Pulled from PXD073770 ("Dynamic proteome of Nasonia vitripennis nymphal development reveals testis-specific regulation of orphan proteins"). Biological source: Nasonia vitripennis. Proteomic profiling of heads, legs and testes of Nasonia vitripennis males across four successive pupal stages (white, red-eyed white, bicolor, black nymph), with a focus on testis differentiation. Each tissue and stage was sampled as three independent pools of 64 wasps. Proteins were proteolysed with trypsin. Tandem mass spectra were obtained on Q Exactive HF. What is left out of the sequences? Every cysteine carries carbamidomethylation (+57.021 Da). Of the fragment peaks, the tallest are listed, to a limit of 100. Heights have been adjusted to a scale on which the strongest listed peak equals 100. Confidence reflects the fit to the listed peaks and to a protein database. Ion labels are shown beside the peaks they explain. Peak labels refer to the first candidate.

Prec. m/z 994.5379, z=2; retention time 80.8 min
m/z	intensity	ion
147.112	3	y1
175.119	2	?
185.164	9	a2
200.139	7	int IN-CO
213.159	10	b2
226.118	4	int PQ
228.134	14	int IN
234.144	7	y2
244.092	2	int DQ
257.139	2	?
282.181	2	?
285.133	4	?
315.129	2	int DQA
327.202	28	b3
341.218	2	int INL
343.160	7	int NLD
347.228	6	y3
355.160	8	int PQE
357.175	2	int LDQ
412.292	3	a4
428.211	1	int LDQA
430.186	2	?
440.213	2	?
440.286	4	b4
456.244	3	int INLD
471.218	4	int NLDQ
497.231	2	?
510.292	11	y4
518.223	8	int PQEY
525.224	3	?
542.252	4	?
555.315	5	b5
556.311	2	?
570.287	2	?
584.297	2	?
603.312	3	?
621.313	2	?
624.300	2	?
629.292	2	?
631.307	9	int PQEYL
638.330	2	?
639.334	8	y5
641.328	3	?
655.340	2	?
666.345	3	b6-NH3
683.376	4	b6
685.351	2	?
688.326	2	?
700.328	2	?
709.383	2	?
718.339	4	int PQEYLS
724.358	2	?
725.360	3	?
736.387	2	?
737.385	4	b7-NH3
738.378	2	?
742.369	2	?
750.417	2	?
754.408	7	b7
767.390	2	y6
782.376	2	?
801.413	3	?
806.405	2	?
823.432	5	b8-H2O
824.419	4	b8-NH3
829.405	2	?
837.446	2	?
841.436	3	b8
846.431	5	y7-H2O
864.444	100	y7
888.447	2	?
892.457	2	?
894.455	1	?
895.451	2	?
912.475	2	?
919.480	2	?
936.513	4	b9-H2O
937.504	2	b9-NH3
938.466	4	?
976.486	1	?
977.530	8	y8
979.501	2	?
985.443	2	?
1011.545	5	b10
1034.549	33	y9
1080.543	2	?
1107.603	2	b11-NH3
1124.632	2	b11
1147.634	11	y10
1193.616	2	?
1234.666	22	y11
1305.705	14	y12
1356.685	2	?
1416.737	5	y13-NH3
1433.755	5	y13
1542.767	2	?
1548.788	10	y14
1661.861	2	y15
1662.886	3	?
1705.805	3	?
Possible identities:
* VINLDQASLGIPQEYLSK (99%)
Chemical formula: C89H146N22O29
Intensity explained: 80%
Bond coverage: 16 of 17
Protein match: Membrane metallo-endopeptidase-like 1 (A0A7M7H6E2)
Residues whose order the peaks leave open: V1-I2